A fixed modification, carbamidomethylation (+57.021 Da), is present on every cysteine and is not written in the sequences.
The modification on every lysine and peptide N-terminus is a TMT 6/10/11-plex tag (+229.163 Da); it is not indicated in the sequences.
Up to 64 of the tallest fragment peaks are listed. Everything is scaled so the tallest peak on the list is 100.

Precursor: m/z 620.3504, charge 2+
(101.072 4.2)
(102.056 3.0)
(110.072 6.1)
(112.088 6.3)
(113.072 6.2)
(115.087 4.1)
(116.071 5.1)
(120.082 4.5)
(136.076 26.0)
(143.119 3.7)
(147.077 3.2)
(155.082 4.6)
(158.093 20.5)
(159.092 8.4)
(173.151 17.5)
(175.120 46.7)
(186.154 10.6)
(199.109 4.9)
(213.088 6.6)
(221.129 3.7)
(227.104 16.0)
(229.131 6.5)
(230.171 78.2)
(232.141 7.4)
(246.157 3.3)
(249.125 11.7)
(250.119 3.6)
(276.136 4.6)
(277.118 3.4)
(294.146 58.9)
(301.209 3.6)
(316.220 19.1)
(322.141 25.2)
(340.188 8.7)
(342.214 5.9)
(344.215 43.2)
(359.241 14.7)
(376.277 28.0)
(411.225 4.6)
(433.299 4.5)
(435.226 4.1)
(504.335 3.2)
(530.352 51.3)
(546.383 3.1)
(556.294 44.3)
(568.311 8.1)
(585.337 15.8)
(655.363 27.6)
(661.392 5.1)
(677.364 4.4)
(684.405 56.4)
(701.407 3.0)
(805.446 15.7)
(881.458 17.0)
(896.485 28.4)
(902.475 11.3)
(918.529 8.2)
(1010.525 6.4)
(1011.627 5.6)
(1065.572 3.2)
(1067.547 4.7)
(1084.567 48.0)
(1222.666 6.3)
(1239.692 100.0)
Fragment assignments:
102.06	imm. E
112.09	imm. R-NH3
158.09	y1-NH3+
175.12	y1+
229.13	y2-NH3+
230.17	tag ion
246.16	y2+
316.22	a1+
340.19	internal PEL
342.21	y3-NH3+
344.22	b1+
359.24	y3+
411.23	internal PELA
556.29	b3+
568.31	y5-NH3+
585.34	y5+
655.36	b4+
684.41	y6+
881.46	b6+
896.49	y8+
1065.57	b8+
1239.69	p+
Interpretation: NPDVPELAR - 0.99
Mods: only the fixed ones | Elemental formula: C51[13C]4H91N14[15N]O17 | Precursor mass error: +3.3 ppm | Share of listed intensity explained: 55% | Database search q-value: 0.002 | Source protein: Argininosuccinate lyase (argH, Q0K7M0) | Location: 293-301 | Organism: Cupriavidus necator | Neutral mass: 1238.686 Da

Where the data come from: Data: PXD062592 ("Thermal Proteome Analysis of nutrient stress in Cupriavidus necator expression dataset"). In terms of species, the sample is from Cupriavidus necator H16. The study examines how Cupriavidus necator H16 responds to nitrogen limitation, which induces PHA bioplastic production. Cells were grown 48 h in minimal gluconate medium with full or limited ammonium. They were compared by expression proteomics and by TMT-labelled thermal proteome profiling of intact cells across a heat gradient. Sample conditions: strain: H16; material: cells. Enzyme: trypsin. Measurements were performed with Q Exactive as the instrument. Fragments with a clear isotope pattern were recalculated as singly charged ions.